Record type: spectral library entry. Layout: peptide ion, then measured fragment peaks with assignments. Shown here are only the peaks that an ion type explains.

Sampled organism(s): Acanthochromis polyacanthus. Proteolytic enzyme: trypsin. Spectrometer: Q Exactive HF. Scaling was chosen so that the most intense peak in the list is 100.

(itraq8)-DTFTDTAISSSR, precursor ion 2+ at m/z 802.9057
112.087 9 immonium R-NH3
158.093 12 y1-NH3
175.119 100 y1
305.211 46 intact tag
392.244 13 a1
420.238 97 b1
436.215 11 y4
620.326 14 y6
721.383 53 y7
793.895 12 parent-H2O++
884.425 20 b5
937.459 15 y9
1056.512 14 b7
1084.524 14 y10
1185.575 47 y11
Reliability: 99%

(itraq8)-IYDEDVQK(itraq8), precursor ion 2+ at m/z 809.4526
102.056 5 immonium E
136.076 15 immonium Y
305.210 72 intact tag
390.301 13 a1
418.295 81 b1
451.317 100 y1
562.350 7 y2-NH3
579.379 10 y2
678.441 18 y3
696.387 32 b3
825.435 5 b4
922.500 11 y5
940.448 28 b5
1037.539 5 y6
1039.532 17 b6
1167.578 19 b7
1200.608 23 y7
Reliability: 99%

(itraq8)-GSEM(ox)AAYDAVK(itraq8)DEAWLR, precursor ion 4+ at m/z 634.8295
102.055 16 immonium E
136.076 100 immonium Y
158.092 4 y1-NH3
159.091 8 immonium W
175.119 49 y1
271.177 6 y2-NH3
288.203 12 y2
305.211 55 intact tag
350.135 15 internal-AYD
362.231 44 b1
431.253 13 b2-H2O
449.263 25 b2
474.284 7 y3
545.322 25 y4
550.305 6 a3
560.296 11 b3-H2O
578.306 66 b3
660.883 7 y8++
661.347 10 b4-CH4SO
674.364 25 y5
696.403 13 y9++
718.438 4 internal-DAVK(itraq8)
725.341 40 b4
753.910 7 y10++
754.413 10 y10++ iso1
768.383 6 a5
789.383 23 y6
796.382 25 b5
835.444 15 y11++
867.413 18 b6
906.483 8 y13++
Reliability: 99%

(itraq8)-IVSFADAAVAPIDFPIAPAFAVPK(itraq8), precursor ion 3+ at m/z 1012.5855
141.103 7 internal-AP-CO
169.097 11 internal-AP
171.112 2 internal-AV
183.149 27 internal-PI-CO
211.144 20 internal-PI
219.114 2 internal-FA
240.134 2 internal-APA
245.128 3 internal-FP
282.180 15 internal-API
290.149 1 internal-AFA
305.210 8 intact tag
316.165 9 internal-PAF
326.171 45 internal-PID
358.212 1 internal-FPI
360.155 2 internal-DFP
387.202 17 internal-APAF
390.300 2 a1
397.208 13 internal-APID
418.294 20 b1
421.171 1 internal-SFAD
451.316 12 y1
473.239 9 internal-PIDF
486.271 8 internal-PAFAV
517.364 14 b2
530.362 2 y2-H2O
548.368 100 y2
586.387 2 b3-H2O
604.397 5 b3
647.440 7 y3
683.374 2 internal-PIDFPI
718.478 6 y4
723.465 1 a4
733.458 3 b4-H2O
751.463 4 b4
822.501 5 b5
865.546 4 y5
936.571 2 y6
937.528 16 b6
1008.566 15 b7
1033.632 20 y7
1079.601 28 b8
1104.675 2 y8
1178.669 20 b9
1249.707 24 b10
1314.802 5 y10
1574.855 1 b13
Reliability: 99%

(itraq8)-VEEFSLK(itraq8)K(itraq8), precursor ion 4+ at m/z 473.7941
102.055 43 immonium E
305.210 57 intact tag
376.292 3 a1
404.278 69 b1
442.312 12 y2++
451.315 100 y1
505.328 4 a2
533.321 34 b2
542.370 8 y4++
634.374 4 a3
662.363 49 b3
809.425 4 b4
878.459 11 b5-H2O
896.456 3 b5
Reliability: 99%